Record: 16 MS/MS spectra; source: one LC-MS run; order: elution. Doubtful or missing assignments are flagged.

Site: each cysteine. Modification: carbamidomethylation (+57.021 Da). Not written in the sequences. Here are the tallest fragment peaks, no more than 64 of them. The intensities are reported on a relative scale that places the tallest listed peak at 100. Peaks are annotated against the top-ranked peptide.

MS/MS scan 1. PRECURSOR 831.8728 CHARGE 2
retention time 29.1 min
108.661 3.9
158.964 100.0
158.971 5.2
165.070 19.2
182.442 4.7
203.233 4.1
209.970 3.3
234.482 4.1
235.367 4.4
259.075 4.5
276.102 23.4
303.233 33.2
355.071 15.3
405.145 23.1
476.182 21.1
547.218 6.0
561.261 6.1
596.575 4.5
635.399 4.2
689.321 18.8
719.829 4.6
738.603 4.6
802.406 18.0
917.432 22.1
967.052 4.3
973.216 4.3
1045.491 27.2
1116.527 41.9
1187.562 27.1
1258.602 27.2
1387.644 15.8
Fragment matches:
  1116.527 y(10)
  1258.602 y(12)
  1045.491 y(9)
  1187.562 y(11)
  276.102 b(2)
  405.145 b(3)
  917.432 y(8)
  476.182 b(4)
  689.321 y(6)
  802.406 y(7)
  1387.644 y(13)
  561.261 y(4)
  547.218 b(5)
  259.075 b(2)-NH3
Possible peptides:
  M(ox)QEAAAQDLGAEQER 99%

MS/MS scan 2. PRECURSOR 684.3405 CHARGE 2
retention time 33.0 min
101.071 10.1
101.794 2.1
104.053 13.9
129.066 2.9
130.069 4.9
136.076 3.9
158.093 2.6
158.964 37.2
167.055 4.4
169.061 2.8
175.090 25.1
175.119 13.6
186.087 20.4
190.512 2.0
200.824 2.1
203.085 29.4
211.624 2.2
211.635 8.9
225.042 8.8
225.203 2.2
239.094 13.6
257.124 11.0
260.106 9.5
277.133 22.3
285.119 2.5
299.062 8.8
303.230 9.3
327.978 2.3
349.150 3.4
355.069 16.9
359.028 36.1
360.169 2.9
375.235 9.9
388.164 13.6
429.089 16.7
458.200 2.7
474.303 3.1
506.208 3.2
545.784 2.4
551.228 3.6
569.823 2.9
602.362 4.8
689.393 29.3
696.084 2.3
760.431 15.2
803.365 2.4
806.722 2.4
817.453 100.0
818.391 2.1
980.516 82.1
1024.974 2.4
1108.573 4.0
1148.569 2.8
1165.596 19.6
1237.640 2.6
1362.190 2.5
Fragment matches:
  817.453 y(8)
  980.516 y(9)
  203.085 b(2)
  689.393 y(6)
  175.090 a(2)
  186.087 int. GQ
  1165.596 y(11)
  760.431 y(7)
  104.053 immonium M
  175.119 y(1)
  388.164 b(4)
  257.124 int. AGQ
  101.071 immonium Q
  375.235 y(3)
  260.106 b(3)
  602.362 y(5)
  1108.573 y(10)
  136.076 immonium Y
  551.228 b(5)
  349.150 int. GQY
  474.303 y(4)
  129.066 int. AG
  360.169 a(4)
  1148.569 y(11)-NH3
  158.093 y(1)-NH3
  545.784 y(10)-H2O++
Possible peptides:
  MAGQYGASQVTVR 99%

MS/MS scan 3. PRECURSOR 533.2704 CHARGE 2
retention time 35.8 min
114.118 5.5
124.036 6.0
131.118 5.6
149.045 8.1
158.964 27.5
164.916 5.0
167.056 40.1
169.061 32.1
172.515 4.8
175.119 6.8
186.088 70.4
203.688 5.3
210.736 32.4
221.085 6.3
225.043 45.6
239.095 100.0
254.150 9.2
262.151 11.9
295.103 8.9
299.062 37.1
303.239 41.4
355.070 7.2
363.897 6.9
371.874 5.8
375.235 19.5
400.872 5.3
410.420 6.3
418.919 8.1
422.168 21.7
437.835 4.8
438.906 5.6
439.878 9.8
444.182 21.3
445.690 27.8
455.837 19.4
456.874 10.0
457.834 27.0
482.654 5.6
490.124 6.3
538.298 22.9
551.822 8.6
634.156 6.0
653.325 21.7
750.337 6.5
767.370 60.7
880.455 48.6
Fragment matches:
  186.088 b(2)
  767.370 y(6)
  880.455 y(7)
  169.061 b(2)-NH3
  538.298 y(4)
  653.325 y(5)
  375.235 y(3)
  262.151 y(2)
  175.119 y(1)
  750.337 y(6)-NH3
Possible peptides:
  GQINDYISR 99%

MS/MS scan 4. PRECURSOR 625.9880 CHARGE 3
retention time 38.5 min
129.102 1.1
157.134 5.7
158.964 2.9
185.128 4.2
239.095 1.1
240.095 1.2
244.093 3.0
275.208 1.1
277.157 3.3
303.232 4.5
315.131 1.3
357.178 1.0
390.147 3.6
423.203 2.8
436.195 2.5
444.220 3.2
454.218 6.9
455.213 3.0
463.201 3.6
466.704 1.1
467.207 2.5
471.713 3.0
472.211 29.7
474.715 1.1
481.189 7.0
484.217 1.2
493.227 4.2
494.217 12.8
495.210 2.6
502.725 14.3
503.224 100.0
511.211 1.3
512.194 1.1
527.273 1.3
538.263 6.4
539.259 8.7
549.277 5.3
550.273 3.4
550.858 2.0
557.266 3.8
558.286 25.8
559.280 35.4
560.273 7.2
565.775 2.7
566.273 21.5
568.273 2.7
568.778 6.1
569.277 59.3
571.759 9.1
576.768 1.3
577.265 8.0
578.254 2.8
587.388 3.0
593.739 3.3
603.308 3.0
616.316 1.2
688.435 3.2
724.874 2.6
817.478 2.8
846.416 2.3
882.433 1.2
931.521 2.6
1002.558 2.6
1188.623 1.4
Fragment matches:
  157.134 a(2)
  185.128 b(2)
  688.435 y(7)
  587.388 y(6)
  817.478 y(8)
  724.874 y(14)++
  1002.558 y(10)
  931.521 y(9)
  846.416 y(16)++
  1188.623 y(12)
  129.102 y(1)-H2O
  275.208 y(2)
Possible peptides:
  LANEIM(ox)DAANETGAAIKK 90%

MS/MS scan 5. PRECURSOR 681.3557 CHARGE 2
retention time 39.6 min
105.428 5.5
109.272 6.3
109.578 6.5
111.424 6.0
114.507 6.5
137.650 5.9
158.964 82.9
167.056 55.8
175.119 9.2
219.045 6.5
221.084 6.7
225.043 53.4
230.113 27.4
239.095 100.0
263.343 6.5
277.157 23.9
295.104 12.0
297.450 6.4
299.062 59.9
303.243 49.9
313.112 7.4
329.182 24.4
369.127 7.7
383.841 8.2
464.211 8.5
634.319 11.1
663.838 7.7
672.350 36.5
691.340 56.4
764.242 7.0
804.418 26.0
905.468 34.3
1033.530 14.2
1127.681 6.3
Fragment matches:
  691.340 y(7)
  672.350 parent-H2O++
  905.468 y(9)
  804.418 y(8)
  329.182 b(3)
  1033.530 y(10)
  634.319 y(6)
  175.119 y(1)
  464.211 y(4)
Possible peptides:
  QSLQTLGGISSDR 99%

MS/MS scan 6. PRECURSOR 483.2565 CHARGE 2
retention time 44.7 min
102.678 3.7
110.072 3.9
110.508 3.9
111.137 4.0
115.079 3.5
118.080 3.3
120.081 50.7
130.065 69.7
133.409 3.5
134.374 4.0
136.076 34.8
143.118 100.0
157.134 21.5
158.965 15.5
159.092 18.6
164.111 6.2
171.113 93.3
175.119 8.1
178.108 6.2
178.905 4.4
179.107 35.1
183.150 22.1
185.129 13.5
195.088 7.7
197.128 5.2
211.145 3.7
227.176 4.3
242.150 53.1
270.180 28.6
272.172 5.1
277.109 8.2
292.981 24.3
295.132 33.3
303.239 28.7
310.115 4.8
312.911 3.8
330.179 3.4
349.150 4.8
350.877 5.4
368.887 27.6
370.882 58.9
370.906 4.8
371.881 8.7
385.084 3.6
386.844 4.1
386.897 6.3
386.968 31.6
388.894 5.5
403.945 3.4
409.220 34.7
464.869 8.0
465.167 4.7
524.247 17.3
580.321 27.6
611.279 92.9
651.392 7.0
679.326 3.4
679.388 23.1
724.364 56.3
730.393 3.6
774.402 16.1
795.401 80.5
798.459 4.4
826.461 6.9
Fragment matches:
  143.118 a(2)
  171.113 b(2)
  611.279 y(5)
  795.401 y(7)
  724.364 y(6)
  242.150 b(3)
  120.081 immonium F
  409.220 y(3)
  157.134 int. LA-CO
  524.247 y(4)
  185.129 int. LA
  175.119 y(1)
Possible peptides:
  GLALSDSFR 99%

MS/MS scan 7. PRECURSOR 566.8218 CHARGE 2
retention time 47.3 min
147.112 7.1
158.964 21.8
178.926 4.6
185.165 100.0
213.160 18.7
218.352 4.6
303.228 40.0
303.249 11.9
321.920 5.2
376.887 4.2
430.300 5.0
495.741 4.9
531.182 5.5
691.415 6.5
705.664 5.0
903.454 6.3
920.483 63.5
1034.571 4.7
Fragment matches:
  185.165 a(2)
  920.483 y(8)
  213.160 b(2)
  147.112 y(1)
  691.415 y(6)
  903.454 y(8)-NH3
  430.300 y(4)
Possible peptides:
  VINDNFGIIK 90%

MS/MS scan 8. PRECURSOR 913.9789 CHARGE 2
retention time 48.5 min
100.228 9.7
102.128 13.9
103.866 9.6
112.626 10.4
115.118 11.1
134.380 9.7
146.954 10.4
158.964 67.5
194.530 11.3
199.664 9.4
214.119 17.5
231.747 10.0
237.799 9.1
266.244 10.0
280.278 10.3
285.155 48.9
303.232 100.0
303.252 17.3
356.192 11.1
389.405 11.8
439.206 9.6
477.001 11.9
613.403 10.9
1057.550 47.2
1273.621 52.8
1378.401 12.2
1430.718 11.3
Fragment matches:
  1273.621 y(12)
  285.155 b(3)
  1057.550 y(10)
  214.119 b(2)
  356.192 int. NALG
Possible peptides:
  VNALGVSEPLVQTAGEDK 60%
  none of these 40%

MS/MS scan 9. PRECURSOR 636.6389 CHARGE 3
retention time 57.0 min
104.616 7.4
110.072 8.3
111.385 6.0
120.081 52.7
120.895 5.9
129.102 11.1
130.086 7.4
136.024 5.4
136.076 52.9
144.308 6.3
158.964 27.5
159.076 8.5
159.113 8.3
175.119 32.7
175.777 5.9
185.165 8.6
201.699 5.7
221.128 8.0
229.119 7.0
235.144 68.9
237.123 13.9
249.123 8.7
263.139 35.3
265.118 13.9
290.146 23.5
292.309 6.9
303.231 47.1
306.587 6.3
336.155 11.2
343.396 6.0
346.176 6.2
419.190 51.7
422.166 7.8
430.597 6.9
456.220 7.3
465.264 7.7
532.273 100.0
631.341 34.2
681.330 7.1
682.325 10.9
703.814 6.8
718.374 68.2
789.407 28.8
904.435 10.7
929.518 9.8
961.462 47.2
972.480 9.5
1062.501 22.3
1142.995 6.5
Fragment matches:
  532.273 y(4)
  235.144 a(2)
  718.374 y(6)
  136.076 immonium Y
  120.081 immonium F
  419.190 y(3)
  961.462 y(9)
  263.139 b(2)
  631.341 y(5)
  175.119 y(1)
  789.407 y(7)
  290.146 y(2)
  1062.501 y(10)
  237.123 int. TY-CO
  265.118 int. TY
  336.155 int. TYA
  682.325 y(13)-H2O++
  904.435 y(8)
  249.123 int. TF
  159.076 int. TG
  221.128 int. TF-CO
  681.330 b(6)-H2O
  346.176 b(3)-H2O
Possible peptides:
  YVTYATFTGDASVLEDR 99%

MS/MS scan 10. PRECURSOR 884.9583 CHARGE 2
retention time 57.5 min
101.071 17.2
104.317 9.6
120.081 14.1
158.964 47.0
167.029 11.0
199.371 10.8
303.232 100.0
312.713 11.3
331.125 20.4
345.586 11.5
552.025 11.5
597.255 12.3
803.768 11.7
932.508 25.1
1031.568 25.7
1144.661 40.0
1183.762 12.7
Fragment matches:
  1144.661 y(10)
  1031.568 y(9)
  932.508 y(8)
  331.125 b(3)
  101.071 immonium Q
  120.081 immonium F
Possible peptides:
  SDQFFIVTNQEVLTK 90%

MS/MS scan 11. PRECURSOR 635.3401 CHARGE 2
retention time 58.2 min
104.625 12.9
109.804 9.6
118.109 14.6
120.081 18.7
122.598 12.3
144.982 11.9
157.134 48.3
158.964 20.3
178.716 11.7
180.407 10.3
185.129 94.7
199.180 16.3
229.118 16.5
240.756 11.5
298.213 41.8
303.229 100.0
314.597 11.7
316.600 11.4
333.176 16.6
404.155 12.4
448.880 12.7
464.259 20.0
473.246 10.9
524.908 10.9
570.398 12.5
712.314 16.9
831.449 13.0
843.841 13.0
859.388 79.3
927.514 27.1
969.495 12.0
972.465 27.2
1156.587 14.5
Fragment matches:
  185.129 b(2)
  859.388 y(7)
  157.134 a(2)
  298.213 b(3)
  972.465 y(8)
  120.081 immonium F
  712.314 y(6)
  333.176 y(3)
  1156.587 y(10)
Possible peptides:
  IALLFYTDGEK 99%

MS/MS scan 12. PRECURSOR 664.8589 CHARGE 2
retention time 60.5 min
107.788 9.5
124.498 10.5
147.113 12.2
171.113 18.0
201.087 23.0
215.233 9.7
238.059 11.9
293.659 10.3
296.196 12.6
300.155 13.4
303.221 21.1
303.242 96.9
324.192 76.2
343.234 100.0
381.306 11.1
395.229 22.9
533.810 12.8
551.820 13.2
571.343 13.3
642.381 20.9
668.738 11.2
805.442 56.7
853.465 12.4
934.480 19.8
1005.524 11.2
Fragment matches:
  343.234 y(3)
  324.192 b(3)
  805.442 y(7)
  201.087 int. AE
  395.229 b(4)
  642.381 y(6)
  934.480 y(8)
  171.113 int. VA
  300.155 int. VAE
  571.343 y(5)
  296.196 a(3)
  147.113 y(1)
  1005.524 y(9)
Possible peptides:
  (pyro)-QIVAEYAEVPVK 99%

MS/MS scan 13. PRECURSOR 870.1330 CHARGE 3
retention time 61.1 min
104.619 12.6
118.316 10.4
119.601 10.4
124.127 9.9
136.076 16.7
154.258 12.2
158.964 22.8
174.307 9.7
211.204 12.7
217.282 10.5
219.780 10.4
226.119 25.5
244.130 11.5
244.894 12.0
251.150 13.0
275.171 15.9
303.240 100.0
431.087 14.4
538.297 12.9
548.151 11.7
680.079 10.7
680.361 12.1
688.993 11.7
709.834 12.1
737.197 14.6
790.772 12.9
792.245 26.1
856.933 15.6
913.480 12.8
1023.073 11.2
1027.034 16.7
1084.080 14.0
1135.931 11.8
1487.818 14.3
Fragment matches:
  226.119 b(3)-H2O
  1027.034 y(17)++
  136.076 immonium Y
  275.171 y(2)
  856.933 y(14)++
  538.297 b(6)-H2O
  913.480 y(15)++
  680.361 y(5)
  244.130 b(3)
Possible peptides:
  ATAAQIVQLVNQNQAHLQEYLQK 90%

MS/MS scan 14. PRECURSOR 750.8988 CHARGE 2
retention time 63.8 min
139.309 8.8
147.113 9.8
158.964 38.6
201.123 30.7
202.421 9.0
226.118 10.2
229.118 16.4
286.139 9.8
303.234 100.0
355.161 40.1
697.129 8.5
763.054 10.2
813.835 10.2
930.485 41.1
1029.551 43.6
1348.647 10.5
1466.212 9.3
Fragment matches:
  1029.551 y(9)
  930.485 y(8)
  355.161 b(4)-H2O
  201.123 a(2)
  229.118 b(2)
  147.113 y(1)
  286.139 b(3)
Possible peptides:
  DLGSVVEDVQAQIK 90%

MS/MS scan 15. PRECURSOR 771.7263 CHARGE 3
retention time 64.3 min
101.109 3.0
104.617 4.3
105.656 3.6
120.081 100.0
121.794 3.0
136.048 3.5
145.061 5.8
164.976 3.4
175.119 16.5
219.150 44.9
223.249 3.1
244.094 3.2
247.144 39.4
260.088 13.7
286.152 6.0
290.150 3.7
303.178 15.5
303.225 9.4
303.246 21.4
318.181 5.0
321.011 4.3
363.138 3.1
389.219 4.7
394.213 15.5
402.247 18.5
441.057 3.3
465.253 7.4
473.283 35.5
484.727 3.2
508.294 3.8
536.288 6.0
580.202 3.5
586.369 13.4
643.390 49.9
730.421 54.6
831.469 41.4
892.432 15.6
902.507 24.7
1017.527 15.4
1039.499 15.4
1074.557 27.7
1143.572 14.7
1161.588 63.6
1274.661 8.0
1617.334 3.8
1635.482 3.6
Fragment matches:
  120.081 immonium F
  1161.588 y(12)
  730.421 y(7)
  643.390 y(6)
  219.150 a(2)
  831.469 y(8)
  247.144 b(2)
  473.283 y(4)
  1074.557 y(11)
  902.507 y(9)
  402.247 y(3)
  175.119 y(1)
  892.432 b(9)
  303.178 y(2)
  394.213 b(3)
  1017.527 y(10)
  1039.499 b(10)
  1143.572 y(12)-H2O
  260.088 int. SGD
  586.369 y(5)
  1274.661 y(13)
  465.253 b(4)
  536.288 b(5)
  286.152 y(2)-NH3
  145.061 int. SG
  318.181 int. VFA
  389.219 int. VFAA
  508.294 a(5)
  290.150 int. FAA
  244.094 int. GDA
Possible peptides:
  FVFAAGANNFLSGDATSGLAVQR 99%

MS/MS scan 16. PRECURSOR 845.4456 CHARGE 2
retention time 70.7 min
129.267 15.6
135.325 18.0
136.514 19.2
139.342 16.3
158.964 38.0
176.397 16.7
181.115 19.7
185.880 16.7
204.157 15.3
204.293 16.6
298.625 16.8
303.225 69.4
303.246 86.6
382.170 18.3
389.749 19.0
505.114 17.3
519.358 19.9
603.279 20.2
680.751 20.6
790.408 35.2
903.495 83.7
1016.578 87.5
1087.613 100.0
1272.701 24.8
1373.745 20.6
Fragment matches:
  1087.613 y(9)
  1016.578 y(8)
  903.495 y(7)
  790.408 y(6)
  1272.701 y(11)
  1373.745 y(12)
  603.279 b(7)
Possible peptides:
  ATGSTGQALLELLEMR 90%

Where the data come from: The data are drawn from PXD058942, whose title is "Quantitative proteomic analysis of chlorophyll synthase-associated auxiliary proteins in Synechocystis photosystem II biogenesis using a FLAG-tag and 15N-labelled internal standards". organism=Synechocystis sp. PCC 6803. Sample conditions: strain: FLAG-ChlG/ΔchlG/ΔhliC; genotype: FLAG-tagged ChlG, chlG deletion, hliC knockout; material: thylakoid membranes; treatment: high light (300 µmol photons m-2 s-1); time: 2 h high light; medium: BG11; extract: anti-FLAG pulldown of FLAG-ChlG complexes. Digested with trypsin. MS used: Q Exactive HF.